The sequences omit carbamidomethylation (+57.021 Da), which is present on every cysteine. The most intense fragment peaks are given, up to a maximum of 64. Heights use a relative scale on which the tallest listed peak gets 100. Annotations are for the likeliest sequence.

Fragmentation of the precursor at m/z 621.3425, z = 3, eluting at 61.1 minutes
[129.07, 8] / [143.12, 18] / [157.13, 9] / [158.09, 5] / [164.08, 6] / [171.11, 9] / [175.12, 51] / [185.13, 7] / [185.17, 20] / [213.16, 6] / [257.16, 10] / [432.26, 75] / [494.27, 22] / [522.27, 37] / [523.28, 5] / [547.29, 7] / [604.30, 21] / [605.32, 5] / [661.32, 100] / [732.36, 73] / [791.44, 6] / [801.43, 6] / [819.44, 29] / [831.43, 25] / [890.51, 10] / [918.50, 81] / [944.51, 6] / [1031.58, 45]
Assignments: y1 175.12, y4 432.26, y5 547.29, y6 604.30, y7 661.32, y8 732.36, y9 831.43, y10 944.51, b2 185.13, b5 522.27, b8 819.44, b9 918.50, b10 1031.58, y1-17 158.09, y2-17 257.16, b8-18 801.43, a2 157.13, a5 494.27, a8 791.44, a9 890.51, internal AG 129.07, internal VA-28 143.12, internal VA 171.11, internal LV-28 185.17, internal LV 213.16
Candidate sequences:
- ALEAHPSLVIVAGGDGTVR [99%]
Precursor mass error: -0.0 ppm
Cleavages seen: 11 of 18
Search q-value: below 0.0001
Neutral mass: 1861.006 Da
Residues whose order the peaks leave open: A1-L2, E3-H5, P6-L8, G16-V18

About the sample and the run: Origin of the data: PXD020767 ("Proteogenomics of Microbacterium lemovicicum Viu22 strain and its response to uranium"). organism=Microbacterium sp. LEw-1055. Sample conditions: strain: Viu22. Cleavage enzyme: trypsin. MS used: Q Exactive HF.